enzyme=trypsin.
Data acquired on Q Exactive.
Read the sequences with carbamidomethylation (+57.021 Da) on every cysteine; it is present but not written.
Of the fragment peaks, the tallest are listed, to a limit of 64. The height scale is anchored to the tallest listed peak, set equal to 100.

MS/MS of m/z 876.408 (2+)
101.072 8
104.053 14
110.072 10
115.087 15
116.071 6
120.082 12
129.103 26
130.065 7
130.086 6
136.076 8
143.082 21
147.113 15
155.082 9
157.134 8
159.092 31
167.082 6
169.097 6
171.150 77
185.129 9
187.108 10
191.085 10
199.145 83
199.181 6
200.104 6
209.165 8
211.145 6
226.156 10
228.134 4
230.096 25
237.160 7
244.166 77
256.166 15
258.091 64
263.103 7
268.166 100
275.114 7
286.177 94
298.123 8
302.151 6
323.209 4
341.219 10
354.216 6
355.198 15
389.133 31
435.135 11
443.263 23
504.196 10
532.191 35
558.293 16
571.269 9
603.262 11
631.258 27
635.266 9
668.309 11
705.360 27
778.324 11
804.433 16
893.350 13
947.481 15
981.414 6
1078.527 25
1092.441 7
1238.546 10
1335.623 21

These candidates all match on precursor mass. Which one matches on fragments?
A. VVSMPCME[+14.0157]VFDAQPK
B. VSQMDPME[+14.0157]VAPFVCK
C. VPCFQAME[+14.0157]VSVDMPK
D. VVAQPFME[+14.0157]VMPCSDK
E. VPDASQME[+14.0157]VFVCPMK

VVSMPCME[+14.0157]VFDAQPK, candidate A. Series b and y, matched ions: 13 for A, 2 for B, 2 for C, 2 for D and 1 for E.

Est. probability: 90%
Identified fragments:
m/z 147.113: y1
m/z 244.166: y2
m/z 443.263: y4
m/z 558.293: y5
m/z 705.360: y6
m/z 804.433: y7
m/z 947.481: y8
m/z 1078.527: y9
m/z 1238.546: y10
m/z 1335.623: y11
m/z 668.309: y11++
m/z 199.145: b2
m/z 286.177: b3
m/z 129.103: y1-H2O
m/z 130.086: y1-NH3
m/z 226.156: y2-H2O
m/z 354.216: y3-H2O
m/z 355.198: y3-NH3
m/z 268.166: b3-H2O
m/z 171.150: a2
m/z 169.097: internal VS-H2O
m/z 187.108: internal VS
m/z 200.104: internal AQ
m/z 230.096: internal PC-CO
m/z 258.091: internal PC
m/z 263.103: internal FD
m/z 389.133: internal MPC
m/z 435.135: internal CME[+14.0157]
m/z 532.191: internal PCME[+14.0157]
m/z 631.258: internal PCME[+14.0157]V
m/z 778.324: internal PCME[+14.0157]VF
m/z 101.072: immonium Q
m/z 104.053: immonium M
m/z 120.082: immonium F